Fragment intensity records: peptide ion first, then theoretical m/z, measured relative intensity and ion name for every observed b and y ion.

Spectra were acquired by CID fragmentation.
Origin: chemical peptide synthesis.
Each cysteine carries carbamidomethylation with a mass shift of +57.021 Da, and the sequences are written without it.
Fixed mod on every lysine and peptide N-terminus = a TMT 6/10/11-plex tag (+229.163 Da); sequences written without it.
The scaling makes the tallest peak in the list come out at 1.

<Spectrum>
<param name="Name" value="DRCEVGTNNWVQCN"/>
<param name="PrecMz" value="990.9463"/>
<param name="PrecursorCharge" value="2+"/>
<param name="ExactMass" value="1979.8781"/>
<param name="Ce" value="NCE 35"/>
<mz_array>293.091 345.197 421.150 501.298 520.218 581.280 638.301 661.329 706.298 731.341 780.875 790.372 818.851 820.341 844.904 889.440 924.920 934.384 946.461 1047.509 1092.453 1161.552 1191.521 1275.595 1461.674 1560.743 1636.695 1688.801</mz_array>
<intensity_array>0.021 0.177 0.052 0.042 0.031 0.042 0.260 0.031 0.021 0.469 0.562 0.344 0.021 0.031 1.000 0.417 0.802 0.156 0.219 0.083 0.052 0.156 0.042 0.198 0.208 0.438 0.125 0.094</intensity_array>
<assignment>"y2" "b1" "y3" "b2" "y4" "b8^2" "b9^2" "b3" "y5" "b10^2" "b11^2" "b4" "y13^2" "y6" "b12^2" "b5" "b13^2" "y7" "b6" "b7" "y9" "b8" "y10" "b9" "b10" "b11" "y13" "b12"</assignment>
</Spectrum>

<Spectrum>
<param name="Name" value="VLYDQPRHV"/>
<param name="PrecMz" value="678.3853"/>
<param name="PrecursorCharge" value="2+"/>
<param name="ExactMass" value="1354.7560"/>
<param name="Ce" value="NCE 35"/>
<mz_array>255.145 329.239 411.246 442.323 508.299 551.316 605.386 619.846 636.358 720.413 751.385 848.472 914.448 1027.532 1101.625</mz_array>
<intensity_array>0.020 0.090 0.030 0.080 0.080 0.310 0.080 0.300 0.770 1.000 0.030 0.100 0.080 0.150 0.030</intensity_array>
<assignment>"y2" "b1" "y3" "b2" "y4" "b7^2" "b3" "b8^2" "y5" "b4" "y6" "b5" "y7" "y8" "b7"</assignment>
</Spectrum>

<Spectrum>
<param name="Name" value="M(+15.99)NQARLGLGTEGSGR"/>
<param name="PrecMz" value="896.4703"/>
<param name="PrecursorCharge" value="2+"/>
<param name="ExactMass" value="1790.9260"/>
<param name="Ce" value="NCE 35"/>
<mz_array>376.194 377.206 505.237 606.284 619.307 651.350 663.306 690.344 708.877 776.390 780.904 809.414 833.411 846.445 946.495 959.529 1102.596 1129.635 1173.633 1301.692 1415.735 1416.747 1617.822</mz_array>
<intensity_array>1.000 0.095 0.095 0.048 0.048 0.095 0.143 0.095 0.381 0.143 0.095 0.143 0.619 0.714 0.238 0.095 0.095 0.048 0.095 0.048 0.048 0.857 0.095</intensity_array>
<assignment>"y4" "b1" "y5" "y6" "b3" "y13^2" "y7" "b4" "b11^2" "y8" "b13^2" "b14^2" "y9" "b5" "y10" "b6" "y11" "b8" "y12" "y13" "y14" "b11" "b14"</assignment>
</Spectrum>

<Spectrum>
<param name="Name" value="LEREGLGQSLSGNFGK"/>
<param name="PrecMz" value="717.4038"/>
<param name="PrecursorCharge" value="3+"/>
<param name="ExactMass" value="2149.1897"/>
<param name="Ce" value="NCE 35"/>
<mz_array>314.703 343.254 376.276 379.224 407.735 433.297 464.277 472.297 492.787 519.793 556.817 580.366 583.822 600.333 612.333 628.398 656.875 694.409 697.385 700.391 728.901 751.430 757.441 785.923 814.462 838.462 839.957 859.457 887.968 904.479 927.546 951.546 984.568 1038.578 1112.626 1166.637 1199.658 1223.658 1312.742 1393.764 1456.796</mz_array>
<intensity_array>0.073 0.098 0.268 0.122 0.024 0.976 0.049 0.244 0.122 0.024 0.463 0.634 0.049 0.780 0.024 0.073 1.000 0.366 0.463 0.976 0.268 0.732 0.049 0.366 0.049 0.951 0.708 0.537 0.195 0.268 0.098 0.244 0.049 0.146 0.098 0.024 0.049 0.024 0.049 0.049 0.049</intensity_array>
<assignment>"b3^2" "b1" "y1" "b4^2" "b5^2" "y2" "b6^2" "b2" "b7^2" "y8^2" "b8^2" "y3" "y9^2" "b9^2" "y10^2" "b3" "b10^2" "y4" "y12^2" "b11^2" "b12^2" "y5" "b4" "b13^2" "b5" "y6" "y14^2" "b14^2" "b15^2" "y15^2" "b6" "y7" "b7" "y8" "b8" "y9" "b9" "y10" "b10" "y12" "b12"</assignment>
</Spectrum>

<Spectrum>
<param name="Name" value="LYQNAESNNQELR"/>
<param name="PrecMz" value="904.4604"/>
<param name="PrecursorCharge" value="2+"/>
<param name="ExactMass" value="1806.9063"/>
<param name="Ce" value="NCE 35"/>
<mz_array>288.203 343.254 417.246 506.318 545.304 634.376 651.805 659.347 748.419 773.390 819.456 860.422 948.499 989.465 1035.531 1060.502 1149.574 1174.545 1263.617 1302.603 1391.675 1465.667 1520.718 1633.802</mz_array>
<intensity_array>0.200 0.480 0.040 0.400 0.080 0.510 0.060 0.140 0.450 0.140 0.410 0.950 0.980 0.360 0.210 0.400 0.170 0.590 0.180 0.430 0.130 1.000 0.500 0.310</intensity_array>
<assignment>"y2" "b1" "y3" "b2" "y4" "b3" "y11^2" "y5" "b4" "y6" "b5" "y7" "b6" "y8" "b7" "y9" "b8" "y10" "b9" "y11" "b10" "y12" "b11" "b12"</assignment>
</Spectrum>

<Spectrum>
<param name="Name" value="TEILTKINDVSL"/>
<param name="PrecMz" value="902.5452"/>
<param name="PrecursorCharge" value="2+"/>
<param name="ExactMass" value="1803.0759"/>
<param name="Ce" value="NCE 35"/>
<mz_array>331.218 460.260 559.835 573.345 629.413 660.356 672.919 686.429 743.948 787.476 793.482 836.998 1017.614 1118.662 1144.734 1231.746 1257.818 1344.830 1473.873</mz_array>
<intensity_array>0.020 0.060 0.010 0.100 0.070 0.010 0.030 0.130 1.000 0.030 0.300 0.330 0.030 0.050 0.030 0.040 0.020 0.030 0.010</intensity_array>
<assignment>"b1" "b2" "y8^2" "b3" "b7^2" "y6" "y10^2" "b4" "b9^2" "b5" "b10^2" "b11^2" "y7" "y8" "b6" "y9" "b7" "y10" "y11"</assignment>
</Spectrum>

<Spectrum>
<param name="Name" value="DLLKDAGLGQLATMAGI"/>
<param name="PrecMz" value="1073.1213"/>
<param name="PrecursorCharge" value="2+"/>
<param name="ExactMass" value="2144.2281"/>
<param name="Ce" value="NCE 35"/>
<mz_array>345.197 458.281 571.365 642.900 671.411 735.440 787.942 791.982 804.428 827.501 861.450 878.024 901.026 928.623 943.545 974.534 979.063 1007.574 1031.555 1043.650 1102.593 1114.687 1171.709 1284.793 1341.814 1469.873 1574.877 1582.957 1653.994 1687.961 1755.042 1801.046</mz_array>
<intensity_array>0.050 0.030 0.050 0.080 0.010 0.260 0.020 0.440 0.020 0.650 0.020 0.650 0.030 0.090 0.470 0.020 1.000 0.630 0.030 0.440 0.040 0.100 0.080 0.080 0.050 0.070 0.020 0.060 0.050 0.010 0.020 0.030</intensity_array>
<assignment>"b1" "b2" "b3" "b8^2" "b9^2" "b10^2" "y14^2" "b11^2" "y8" "b12^2" "y9" "b13^2" "y16^2" "b4" "b14^2" "y10" "b15^2" "b16^2" "y11" "b5" "y12" "b6" "b7" "b8" "b9" "b10" "y14" "b11" "b12" "y15" "b13" "y16"</assignment>
</Spectrum>

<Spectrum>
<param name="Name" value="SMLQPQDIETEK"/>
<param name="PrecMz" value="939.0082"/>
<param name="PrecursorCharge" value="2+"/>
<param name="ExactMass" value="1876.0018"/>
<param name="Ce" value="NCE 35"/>
<mz_array>376.276 448.243 505.318 546.293 561.327 594.819 606.366 689.385 715.390 735.409 780.911 786.438 848.493 914.497 963.520 1029.524 1091.578 1142.608 1188.631 1271.650 1316.690 1372.698 1429.774 1501.741</mz_array>
<intensity_array>0.240 0.120 0.070 0.020 0.090 0.030 0.220 0.390 0.020 0.130 0.040 0.020 0.590 0.060 0.080 0.290 0.020 0.060 1.000 0.090 0.090 0.020 0.080 0.080</intensity_array>
<assignment>"y1" "b2" "y2" "y7^2" "b3" "y8^2" "y3" "b4" "y10^2" "y4" "y11^2" "b5" "y5" "b6" "y6" "b7" "y7" "b8" "y8" "b9" "y9" "b10" "y10" "b11"</assignment>
</Spectrum>

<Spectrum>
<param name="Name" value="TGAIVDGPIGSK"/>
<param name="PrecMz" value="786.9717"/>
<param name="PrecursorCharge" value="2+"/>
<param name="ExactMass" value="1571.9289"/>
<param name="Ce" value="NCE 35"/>
<mz_array>331.218 376.276 388.239 459.276 463.308 520.329 557.837 572.361 633.413 671.429 730.466 843.477 902.514 940.530 1001.583 1053.614 1110.636 1114.667 1185.704 1197.668 1242.725</mz_array>
<intensity_array>0.120 0.210 0.180 0.820 0.220 0.830 0.050 1.000 0.190 0.760 0.300 0.200 0.450 0.020 0.460 0.190 0.060 0.170 0.040 0.050 0.150</intensity_array>
<assignment>"b1" "y1" "b2" "b3" "y2" "y3" "y9^2" "b4" "y4" "b5" "y5" "b7" "y7" "b8" "y8" "b9" "b10" "y9" "y10" "b11" "y11"</assignment>
</Spectrum>

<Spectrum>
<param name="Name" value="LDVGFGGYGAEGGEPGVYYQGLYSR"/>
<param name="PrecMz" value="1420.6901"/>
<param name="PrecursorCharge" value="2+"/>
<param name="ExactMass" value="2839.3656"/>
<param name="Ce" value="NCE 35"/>
<mz_array>458.281 538.298 557.350 595.320 614.371 723.378 761.440 818.461 875.482 886.442 1011.963 1038.546 1049.505 1095.567 1148.573 1166.604 1205.595 1295.647 1302.648 1352.668 1431.690 1488.712 1538.732 1545.733 1635.785 1674.776 1692.807 1745.813 1791.875 1802.834 1954.938 1965.898</mz_array>
<intensity_array>0.170 0.010 0.070 0.040 0.090 0.040 0.110 0.090 0.100 0.100 0.030 0.130 0.200 0.110 0.050 0.120 0.040 0.280 1.000 0.060 0.030 0.060 0.500 0.350 0.020 0.090 0.030 0.050 0.090 0.150 0.050 0.040</intensity_array>
<assignment>"b2" "y4" "b3" "y5" "b4" "y6" "b5" "b6" "b7" "y7" "y19^2" "b8" "y8" "b9" "y9" "b10" "y10" "b11" "y11" "b12" "y12" "y13" "b14" "y14" "b15" "y15" "b16" "y16" "b17" "y17" "b18" "y18"</assignment>
</Spectrum>

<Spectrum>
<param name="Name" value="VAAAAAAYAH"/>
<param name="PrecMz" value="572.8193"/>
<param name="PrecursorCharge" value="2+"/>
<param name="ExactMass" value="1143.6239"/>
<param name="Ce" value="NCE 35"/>
<mz_array>227.114 329.239 390.177 400.276 461.214 471.313 532.251 542.350 603.289 613.387 674.326 684.424 745.363 755.461 816.400 918.525 989.562</mz_array>
<intensity_array>0.160 0.050 0.110 0.030 0.060 0.040 0.030 0.090 0.020 0.200 0.020 0.270 0.020 0.840 0.060 0.510 1.000</intensity_array>
<assignment>"y2" "b1" "y3" "b2" "y4" "b3" "y5" "b4" "y6" "b5" "y7" "b6" "y8" "b7" "y9" "b8" "b9"</assignment>
</Spectrum>

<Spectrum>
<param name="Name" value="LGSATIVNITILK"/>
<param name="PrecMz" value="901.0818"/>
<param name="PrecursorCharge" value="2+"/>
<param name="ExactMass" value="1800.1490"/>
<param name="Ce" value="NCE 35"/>
<mz_array>343.254 376.276 400.276 487.308 489.360 515.347 558.345 602.444 622.413 657.932 659.393 701.448 703.492 729.958 772.477 816.576 871.545 930.619 985.588 1029.687 1098.672 1142.771 1199.720 1243.819 1312.804 1314.856 1401.888 1425.888 1458.909</mz_array>
<intensity_array>0.200 0.730 0.140 0.250 0.720 0.010 0.300 0.390 0.030 0.040 0.780 0.030 1.000 0.080 0.980 0.600 0.900 0.780 0.830 1.000 0.520 0.370 0.350 0.320 0.160 0.130 0.110 0.330 0.290</intensity_array>
<assignment>"b1" "y1" "b2" "b3" "y2" "y7^2" "b4" "y3" "y9^2" "y10^2" "b5" "y11^2" "y4" "y12^2" "b6" "y5" "b7" "y6" "b8" "y7" "b9" "y8" "b10" "y9" "b11" "y10" "y11" "b12" "y12"</assignment>
</Spectrum>

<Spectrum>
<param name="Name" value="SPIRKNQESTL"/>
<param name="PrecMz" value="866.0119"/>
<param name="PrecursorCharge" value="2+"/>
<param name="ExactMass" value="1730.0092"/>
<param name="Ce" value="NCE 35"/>
<mz_array>317.202 414.255 520.853 524.795 527.339 577.874 602.846 641.903 659.388 683.440 691.326 706.425 707.914 749.941 800.465 1040.698 1048.584 1154.741 1204.685 1282.800 1317.769 1411.842 1414.822</mz_array>
<intensity_array>0.130 0.010 0.060 0.020 0.070 0.150 0.060 0.340 0.020 0.170 0.060 1.000 0.480 0.610 0.870 0.020 0.140 0.040 0.070 0.030 0.020 0.020 0.230</intensity_array>
<assignment>"b1" "b2" "b5^2" "y7^2" "b3" "b6^2" "y8^2" "b7^2" "y9^2" "b4" "y6" "b8^2" "y10^2" "b9^2" "b10^2" "b5" "y7" "b6" "y8" "b7" "y9" "b8" "y10"</assignment>
</Spectrum>